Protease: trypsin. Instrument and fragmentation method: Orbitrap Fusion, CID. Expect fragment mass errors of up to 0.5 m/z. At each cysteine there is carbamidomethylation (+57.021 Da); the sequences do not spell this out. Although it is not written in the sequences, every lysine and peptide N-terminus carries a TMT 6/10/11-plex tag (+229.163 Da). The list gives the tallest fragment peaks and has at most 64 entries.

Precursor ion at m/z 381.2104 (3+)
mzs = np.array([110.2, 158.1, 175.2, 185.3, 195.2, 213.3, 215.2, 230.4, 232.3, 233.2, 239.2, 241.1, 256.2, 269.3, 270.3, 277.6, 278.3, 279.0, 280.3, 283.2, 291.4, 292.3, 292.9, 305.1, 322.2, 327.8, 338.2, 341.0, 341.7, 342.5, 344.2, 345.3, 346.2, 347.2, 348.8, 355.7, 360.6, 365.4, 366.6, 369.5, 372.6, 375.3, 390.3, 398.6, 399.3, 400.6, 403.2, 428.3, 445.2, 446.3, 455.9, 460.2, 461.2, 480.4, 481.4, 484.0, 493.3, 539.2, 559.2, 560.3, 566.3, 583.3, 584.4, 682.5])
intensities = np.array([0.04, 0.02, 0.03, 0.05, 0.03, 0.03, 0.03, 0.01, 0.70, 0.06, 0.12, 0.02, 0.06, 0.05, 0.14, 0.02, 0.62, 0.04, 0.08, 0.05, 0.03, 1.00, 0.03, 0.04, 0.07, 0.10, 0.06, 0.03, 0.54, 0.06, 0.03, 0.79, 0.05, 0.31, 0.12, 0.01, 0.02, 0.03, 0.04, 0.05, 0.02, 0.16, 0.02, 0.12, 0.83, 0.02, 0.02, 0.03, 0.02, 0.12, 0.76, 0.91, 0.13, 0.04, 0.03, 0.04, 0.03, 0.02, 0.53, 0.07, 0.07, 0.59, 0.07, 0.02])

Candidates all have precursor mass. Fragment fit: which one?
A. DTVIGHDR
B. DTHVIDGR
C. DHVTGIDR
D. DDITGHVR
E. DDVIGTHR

B.

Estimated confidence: 99%
Ions assigned: 110.2: immonium H, 175.2: y_1+, 232.3: y_2+, 280.3: y_5++, 292.3: b_3++, 341.7: b_4++, 345.3: b_1+, 347.2: y_3+, 348.8: y_6++, 375.3: precursor-H2O+++, 398.6: b_5++, 399.3: y_7++, 428.3: b_2-H2O+, 446.3: b_2+, 455.9: b_6++, 460.2: y_4+, 461.2: y_4+ isotope, 559.2: y_5+, 560.3: y_5+ isotope, 583.3: b_3+, 584.4: b_3+ isotope, 682.5: b_4+